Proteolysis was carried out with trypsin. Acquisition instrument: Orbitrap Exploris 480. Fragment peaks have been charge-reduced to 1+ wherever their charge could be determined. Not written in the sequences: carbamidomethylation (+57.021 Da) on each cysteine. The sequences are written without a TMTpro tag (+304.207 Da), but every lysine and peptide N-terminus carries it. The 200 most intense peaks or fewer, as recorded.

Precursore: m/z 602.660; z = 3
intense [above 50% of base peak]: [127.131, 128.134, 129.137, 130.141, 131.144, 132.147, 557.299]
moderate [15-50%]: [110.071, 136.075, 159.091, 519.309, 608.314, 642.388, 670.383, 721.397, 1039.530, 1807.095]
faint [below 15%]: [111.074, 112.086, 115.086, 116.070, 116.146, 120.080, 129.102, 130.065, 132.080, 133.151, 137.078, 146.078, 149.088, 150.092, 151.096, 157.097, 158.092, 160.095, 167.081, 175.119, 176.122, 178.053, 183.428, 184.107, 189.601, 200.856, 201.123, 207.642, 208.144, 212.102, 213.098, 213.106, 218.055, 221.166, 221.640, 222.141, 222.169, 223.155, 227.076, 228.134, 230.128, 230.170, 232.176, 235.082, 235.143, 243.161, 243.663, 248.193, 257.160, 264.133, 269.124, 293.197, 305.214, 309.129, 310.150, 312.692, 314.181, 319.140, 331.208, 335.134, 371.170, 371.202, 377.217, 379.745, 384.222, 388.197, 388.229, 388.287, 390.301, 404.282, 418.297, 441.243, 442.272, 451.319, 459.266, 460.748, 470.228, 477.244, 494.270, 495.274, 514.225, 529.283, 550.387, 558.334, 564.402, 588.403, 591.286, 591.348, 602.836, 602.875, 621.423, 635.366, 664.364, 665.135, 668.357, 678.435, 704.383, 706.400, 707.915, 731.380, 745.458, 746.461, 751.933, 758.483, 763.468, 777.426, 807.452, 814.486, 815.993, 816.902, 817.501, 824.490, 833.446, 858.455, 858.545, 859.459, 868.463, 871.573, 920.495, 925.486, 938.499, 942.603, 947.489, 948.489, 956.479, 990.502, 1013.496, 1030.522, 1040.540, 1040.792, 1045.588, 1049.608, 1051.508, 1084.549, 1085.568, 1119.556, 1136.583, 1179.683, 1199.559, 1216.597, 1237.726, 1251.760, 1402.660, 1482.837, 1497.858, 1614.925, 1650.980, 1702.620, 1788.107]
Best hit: HDLPNGFYVAGGVR
Probability: 99%
Alternative assignments: none found
Formula: C76[13C]7H125N21[15N]2O22
Monoisotopic mass: 1804.9545 Da
Share of listed intensity explained: 70%
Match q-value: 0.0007
Order taken from the database: G12-V13
Fragment assignments: reporter at 128.134 | reporter at 129.137 | reporter at 127.131 | b2 at 557.299 | reporter at 131.144 | reporter at 130.141 | reporter at 132.147 | y7 at 721.397 | immonium H at 110.071 | b3 at 670.383 | immonium Y at 136.075 | a3 at 642.388 | y10 at 1039.530 | y5 at 459.266 | y6 at 558.334 | y1 at 175.119 | b1^2 at 221.640 | y9 at 925.486 | y11 at 1136.583 | internal-PNG at 269.124 | y10+i at 1040.540 | b1 at 442.272 | b6 at 938.499 | internal-PN at 212.102 | immonium F at 120.080 | y8 at 868.463 | intact tag at 305.214 | y1-NH3 at 158.092 | y4 at 388.229 | y3 at 331.208 | y2-NH3 at 257.160 | immonium H+i at 111.074 | b5^2 at 441.243 | b6-H2O at 920.495 | y3-NH3 at 314.181 | b4^2 at 384.222 | b1^2+i at 222.141 | y11-NH3 at 1119.556 | y1+i at 176.122 | immonium R-NH3 at 112.086 | internal-GV-CO at 129.102 | y4-NH3 at 371.202 | immonium Y+i at 137.078 | internal-GV at 157.097 | internal-NGF at 319.140 | internal-VAG at 228.134 | b6-H2O^2 at 460.748 | internal-PN-CO at 184.107 | b7 at 1085.568 | reporter at 133.151 | internal-PN+i at 213.106